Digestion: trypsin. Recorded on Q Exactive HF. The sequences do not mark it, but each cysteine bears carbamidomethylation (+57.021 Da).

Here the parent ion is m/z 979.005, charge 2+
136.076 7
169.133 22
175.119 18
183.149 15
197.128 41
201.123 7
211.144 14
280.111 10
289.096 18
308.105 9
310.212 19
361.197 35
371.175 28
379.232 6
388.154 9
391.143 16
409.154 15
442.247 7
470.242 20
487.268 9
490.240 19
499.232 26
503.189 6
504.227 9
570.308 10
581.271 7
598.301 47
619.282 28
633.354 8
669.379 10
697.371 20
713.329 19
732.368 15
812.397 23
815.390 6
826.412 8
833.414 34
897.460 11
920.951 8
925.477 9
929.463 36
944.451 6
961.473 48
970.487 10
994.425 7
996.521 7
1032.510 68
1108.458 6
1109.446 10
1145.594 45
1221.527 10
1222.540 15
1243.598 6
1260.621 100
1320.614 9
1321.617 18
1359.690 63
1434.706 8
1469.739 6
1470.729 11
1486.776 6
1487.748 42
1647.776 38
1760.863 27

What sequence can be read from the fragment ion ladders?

Neutral mass 1955.995 Da (precursor m/z 979.005, 2+).

The y-ion series, read from the C-terminus, with a start of 19.018 (water plus a proton):
y1 175.119: +156.101 = R
y2 361.197: +186.078 = W
y3 490.240: +129.043 = E
y4 619.282: +129.042 = E
y5 732.368: +113.086 = L/I
y6 833.414: +101.046 = T
y7 961.473: +128.059 = Q
y8 1032.510: +71.037 = A
y9 1145.594: +113.084 = L/I
y10 1260.621: +115.027 = D
y11 1359.690: +99.069 = V
y12 1487.748: +128.058 = Q
y13 1647.776: +160.028 = C(+57.02)
y14 1760.863: +113.087 = L/I
Last y ion to MH+: 196.14 = possibly P + V (order not shown)

b ions read from the N-terminal end; the starting point is a proton (1.007):
b2 197.128: +196.121 = possibly P + V (order not shown)
b3 310.212: +113.084 = L/I
b4 470.242: +160.030 = C(+57.02)
b5 598.301: +128.059 = Q
b6 697.371: +99.070 = V
b7 812.397: +115.026 = D
b8 925.477: +113.080 = L/I
b9 996.521: +71.044 = A

These steps get as far as <gap 196.121>LCQVDLAQTLEEWR, leaving the gaps open. Leu and Ile weigh the same, so both are written L.

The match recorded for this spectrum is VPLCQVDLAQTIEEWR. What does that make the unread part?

196.121 Da is VP, whose residues add up to 196.121.
The whole peptide comes to 1955.977 Da, against 1955.995 measured.

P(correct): 90%
What each peak is: 175.119 -> y1 | 361.197 -> y2 | 490.240 -> y3 | 619.282 -> y4 | 732.368 -> y5 | 833.414 -> y6 | 961.473 -> y7 | 1032.510 -> y8 | 1145.594 -> y9 | 1260.621 -> y10 | 1359.690 -> y11 | 1487.748 -> y12 | 1647.776 -> y13 | 1760.863 -> y14 | 929.463 -> y15++ | 197.128 -> b2 | 310.212 -> b3 | 470.242 -> b4 | 598.301 -> b5 | 697.371 -> b6 | 812.397 -> b7 | 925.477 -> b8 | 996.521 -> b9 | 944.451 -> y7-NH3 | 1243.598 -> y10-NH3 | 1469.739 -> y12-H2O | 1470.729 -> y12-NH3 | 920.951 -> y15-NH3++ | 581.271 -> b5-NH3 | 169.133 -> a2 | 442.247 -> a4 | 570.308 -> a5 | 669.379 -> a6 | 970.487 -> precursor-NH3++ | 183.149 -> int(PL-CO) | 211.144 -> int(PL) | 289.096 -> int(CQ) | 371.175 -> int(PLC) | 499.232 -> int(PLCQ) | 503.189 -> int(CQVD) | 713.329 -> int(PLCQVD)